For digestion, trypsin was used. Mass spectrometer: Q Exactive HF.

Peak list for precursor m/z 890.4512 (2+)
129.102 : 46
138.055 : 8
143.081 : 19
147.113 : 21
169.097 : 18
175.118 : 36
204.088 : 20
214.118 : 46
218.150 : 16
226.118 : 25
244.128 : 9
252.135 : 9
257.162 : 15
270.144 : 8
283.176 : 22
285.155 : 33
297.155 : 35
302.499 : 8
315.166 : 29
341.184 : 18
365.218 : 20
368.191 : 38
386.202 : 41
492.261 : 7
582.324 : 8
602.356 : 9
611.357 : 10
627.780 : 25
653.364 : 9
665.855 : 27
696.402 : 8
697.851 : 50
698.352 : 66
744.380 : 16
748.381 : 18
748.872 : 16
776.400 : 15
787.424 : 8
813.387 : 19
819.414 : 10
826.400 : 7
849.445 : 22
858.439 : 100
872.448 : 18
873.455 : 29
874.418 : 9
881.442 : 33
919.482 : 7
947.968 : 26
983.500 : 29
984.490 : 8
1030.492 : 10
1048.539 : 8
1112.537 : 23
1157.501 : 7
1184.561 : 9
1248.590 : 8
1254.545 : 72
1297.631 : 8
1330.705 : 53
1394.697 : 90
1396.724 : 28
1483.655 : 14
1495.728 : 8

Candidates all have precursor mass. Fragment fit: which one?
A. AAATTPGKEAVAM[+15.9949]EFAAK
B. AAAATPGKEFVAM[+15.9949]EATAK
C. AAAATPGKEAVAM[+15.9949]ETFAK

Choice C (AAAATPGKEAVAM[+15.9949]ETFAK).

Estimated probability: 99%
Assignments: y1 147.113, y2 218.150, y3 365.218, y7 813.387, y9 983.500, y10 1112.537, y12 1297.631, y13 1394.697, y13 2+ 697.851, y14 1495.728, y14 2+ 748.381, y16 2+ 819.414, b2 143.081, b3 214.118, b4 285.155, b5 386.202, y1-H2O 129.102, y9-CH4SO 919.482, y13-CH4SO 1330.705, y13-CH4SO 2+ 665.855, b5-H2O 368.191, a4 257.162, prec-H2O 2+ 881.442, int AAT-H2O 226.118, int AAT 244.128, int ATP-H2O 252.135, int ATP 270.144, int PGK 283.176, int GKE-H2O 297.155, int GKE 315.166, int AATP 341.184, int PGKEAV 582.324, y13 2+ isotope 698.352